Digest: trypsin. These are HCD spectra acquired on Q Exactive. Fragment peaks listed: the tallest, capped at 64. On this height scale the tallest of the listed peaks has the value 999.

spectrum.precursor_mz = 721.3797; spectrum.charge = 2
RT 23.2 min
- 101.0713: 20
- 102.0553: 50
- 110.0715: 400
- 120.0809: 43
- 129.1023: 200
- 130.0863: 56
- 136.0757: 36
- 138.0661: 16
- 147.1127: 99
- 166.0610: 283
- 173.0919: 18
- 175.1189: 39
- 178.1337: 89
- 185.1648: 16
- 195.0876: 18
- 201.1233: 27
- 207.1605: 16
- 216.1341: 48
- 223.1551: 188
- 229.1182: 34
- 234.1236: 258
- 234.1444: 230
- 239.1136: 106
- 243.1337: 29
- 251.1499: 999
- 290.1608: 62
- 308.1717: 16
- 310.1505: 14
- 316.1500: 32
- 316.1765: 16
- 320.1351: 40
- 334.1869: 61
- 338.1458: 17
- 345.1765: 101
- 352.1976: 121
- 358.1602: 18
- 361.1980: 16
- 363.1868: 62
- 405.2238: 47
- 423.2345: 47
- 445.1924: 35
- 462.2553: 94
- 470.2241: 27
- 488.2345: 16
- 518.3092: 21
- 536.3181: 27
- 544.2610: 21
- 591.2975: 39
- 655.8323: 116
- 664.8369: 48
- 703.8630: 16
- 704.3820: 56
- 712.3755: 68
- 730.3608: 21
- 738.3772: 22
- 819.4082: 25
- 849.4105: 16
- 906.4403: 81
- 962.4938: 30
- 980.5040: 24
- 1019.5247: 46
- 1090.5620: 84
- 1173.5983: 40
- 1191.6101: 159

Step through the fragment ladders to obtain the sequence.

Taking the precursor at m/z 721.3797 with its charge of 2+, we get a neutral mass of 1440.745 Da.

Reading the y ions from the C-terminus, with water plus a proton (19.018) as the start:
y1 147.1127: +128.0949 = K
y2 234.1444: +87.0317 = S
y3 363.1868: +129.0424 = E
y4 462.2553: +99.0685 = V
y5 591.2975: +129.0422 = E
y6 704.3820: +113.0845 = L/I
y7 819.4082: +115.0262 = D
y8 906.4403: +87.0321 = S
y9 1019.5247: +113.0844 = L/I
y10 1090.5620: +71.0373 = A
y11 1191.6101: +101.0481 = T
From the last y ion up to MH+: 250.14 = perhaps H + L/I (order unknown)

The b series is read from the N-terminus and starts from a proton (1.007):
b2 251.1499: +250.1426 = perhaps H + L/I (order unknown)
b3 352.1976: +101.0477 = T
b4 423.2345: +71.0369 = A
b5 536.3181: +113.0836 = L/I
b7 738.3772: +202.0591 = perhaps A + M, or D + S (order unknown)
b9 980.5040: +242.1268 = perhaps E + L/I, or K + N (order unknown)

Combined: [250.1426]TALSDLEVESK. These steps give only the mass of each gap. L stands for leucine or isoleucine, which have the same mass.

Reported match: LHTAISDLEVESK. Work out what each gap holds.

250.1426: LH, 250.143 by calculation
Total: 1440.746 Da calculated, 1440.745 Da from the precursor.

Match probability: 99%
Peak identities: 102.06 E immonium, 110.07 H immonium, 129.10 y1-H2O, 130.09 y1-NH3, 147.11 y1, 173.09 TA internal, 201.12 IS internal, 216.13 y2-H2O, 223.16 a2, 229.12 DL internal, 234.14 y2, 239.11 HT internal, 243.13 LE internal, 251.15 b2, 310.15 HTA internal, 316.15 ISD internal, 334.19 b3-H2O, 345.18 y3-H2O, 352.20 b3, 358.16 DLE internal, 363.19 y3, 405.22 b4-H2O, 423.23 b4, 445.19 SDLE internal, 462.26 y4, 518.31 b5-H2O, 536.32 b5, 591.30 y5, 655.83 y12-H2O++, 664.84 y12++, 704.38 y6, 712.38 precursor-H2O++, 738.38 b7, 819.41 y7, 906.44 y8, 962.49 b9-H2O, 980.50 b9, 1019.52 y9, 1090.56 y10, 1173.60 y11-H2O, 1191.61 y11